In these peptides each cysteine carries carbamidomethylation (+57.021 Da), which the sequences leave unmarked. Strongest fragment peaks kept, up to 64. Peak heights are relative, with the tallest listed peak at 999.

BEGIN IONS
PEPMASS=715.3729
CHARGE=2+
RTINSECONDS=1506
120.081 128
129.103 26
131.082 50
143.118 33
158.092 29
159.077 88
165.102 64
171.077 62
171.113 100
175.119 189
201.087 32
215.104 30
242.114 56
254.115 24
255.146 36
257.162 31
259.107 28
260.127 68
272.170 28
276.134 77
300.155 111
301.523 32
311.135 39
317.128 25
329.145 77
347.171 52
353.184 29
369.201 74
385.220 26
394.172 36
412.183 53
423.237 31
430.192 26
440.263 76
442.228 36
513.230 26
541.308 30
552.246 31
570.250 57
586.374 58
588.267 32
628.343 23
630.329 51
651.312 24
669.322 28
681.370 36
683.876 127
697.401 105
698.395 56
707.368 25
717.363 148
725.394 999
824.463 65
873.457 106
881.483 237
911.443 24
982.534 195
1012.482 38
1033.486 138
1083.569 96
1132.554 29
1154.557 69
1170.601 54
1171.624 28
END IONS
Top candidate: SATSTTGVPSTPAPR (0.99)
Calculated monoisotopic mass: 1428.7209 Da
Explained intensity: 51%
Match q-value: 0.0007
Order not fixed by the main ion series: S1-A2, P12-A13
Assignments:
a2 131.082
y1-NH3 158.092
b2 159.077
y1 175.119
b3-H2O 242.114
y2-NH3 255.146
b3 260.127
y2 272.170
b4-H2O 329.145
y4-NH3 423.237
b5-H2O 430.192
y4 440.263
y5 541.308
b7-H2O 588.267
y6 628.343
y7 725.394
y8 824.463
y9 881.483
y10 982.534
y11 1083.569
y12 1170.601

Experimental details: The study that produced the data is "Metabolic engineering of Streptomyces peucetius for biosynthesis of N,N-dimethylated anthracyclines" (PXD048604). The sample was sourced from Streptomyces peucetius subsp. caesius. Proteolytic enzyme: trypsin. Instrument: Q Exactive HF, HCD.